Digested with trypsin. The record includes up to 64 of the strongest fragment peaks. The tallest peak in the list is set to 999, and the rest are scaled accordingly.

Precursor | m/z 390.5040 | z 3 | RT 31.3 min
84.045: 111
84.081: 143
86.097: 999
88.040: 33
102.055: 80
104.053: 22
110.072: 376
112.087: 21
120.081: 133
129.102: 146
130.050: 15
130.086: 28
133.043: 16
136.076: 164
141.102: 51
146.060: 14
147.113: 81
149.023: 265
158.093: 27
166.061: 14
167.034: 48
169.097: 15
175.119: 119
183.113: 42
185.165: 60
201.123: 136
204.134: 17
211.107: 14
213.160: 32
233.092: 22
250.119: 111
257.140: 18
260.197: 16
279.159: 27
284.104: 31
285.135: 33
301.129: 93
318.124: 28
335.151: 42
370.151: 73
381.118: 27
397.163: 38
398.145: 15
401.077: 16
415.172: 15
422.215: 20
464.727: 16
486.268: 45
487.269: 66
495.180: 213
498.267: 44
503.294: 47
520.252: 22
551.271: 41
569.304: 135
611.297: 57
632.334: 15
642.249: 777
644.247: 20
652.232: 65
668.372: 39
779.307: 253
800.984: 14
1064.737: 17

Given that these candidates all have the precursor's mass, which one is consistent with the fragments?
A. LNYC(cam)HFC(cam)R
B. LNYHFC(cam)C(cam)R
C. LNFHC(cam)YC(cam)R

(B)
Series b and y, matched ions: 3 for A, 5 for B and 2 for C.

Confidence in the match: high, 99%
Annotation: 175.119 y1 +R, 335.151 y2 +C(cam), 495.180 y3 +C(cam), 642.249 y4 +F, 779.307 y5 +H, 158.093 y1-NH3, 318.124 y2-NH3, 211.107 b2-NH3, 257.140 internal HF-CO, 285.135 internal HF, 301.129 internal YH, 415.172 internal NYH, 86.097 imm L/I, 110.072 imm H, 112.087 imm R-NH3, 120.081 imm F, 133.043 imm C(cam), 136.076 imm Y